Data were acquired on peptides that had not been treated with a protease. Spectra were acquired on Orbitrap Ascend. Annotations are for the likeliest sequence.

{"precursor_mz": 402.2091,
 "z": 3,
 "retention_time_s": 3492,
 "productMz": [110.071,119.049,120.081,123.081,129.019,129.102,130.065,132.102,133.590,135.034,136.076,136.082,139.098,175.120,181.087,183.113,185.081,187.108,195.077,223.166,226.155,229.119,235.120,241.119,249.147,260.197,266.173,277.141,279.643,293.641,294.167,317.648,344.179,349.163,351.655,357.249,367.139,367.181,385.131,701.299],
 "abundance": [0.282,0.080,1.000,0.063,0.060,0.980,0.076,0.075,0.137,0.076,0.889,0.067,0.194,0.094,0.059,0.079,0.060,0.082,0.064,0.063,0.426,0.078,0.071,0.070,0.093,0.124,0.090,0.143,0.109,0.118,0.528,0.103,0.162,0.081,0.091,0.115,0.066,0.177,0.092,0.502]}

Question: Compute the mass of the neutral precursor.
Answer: 1203.605 Da, found by subtracting 1.00728 from the m/z and multiplying the difference by 3.

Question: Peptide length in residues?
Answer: Its length is 9 residues.

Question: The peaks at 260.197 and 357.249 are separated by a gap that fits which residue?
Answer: The residue mass of proline (P) is 97.053, which matches the gap of 97.052.

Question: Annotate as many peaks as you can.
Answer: 132.102 (y1); 260.197 (y2); 357.249 (y3); 294.167 (b2); 229.119 (b3++); 293.641 (b4++); 701.299 (b5); 277.141 (b2-NH3); 266.173 (a2); 226.155 (PK internal); 110.071 (imm H); 120.081 (imm F); 136.076 (imm Y)

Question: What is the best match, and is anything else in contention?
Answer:
- RHYEDFPKL	secure

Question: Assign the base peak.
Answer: That peak, m/z 120.081, is imm F: the immonium ion of phenylalanine.

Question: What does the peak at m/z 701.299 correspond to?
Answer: That peak, m/z 701.299, is b5: the first 5 residues (RHYED), charge 1+.

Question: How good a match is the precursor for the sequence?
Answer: The m/z should be 402.2085 in theory, so the error is +1.5 ppm.

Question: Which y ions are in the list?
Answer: y1, y2 and y3.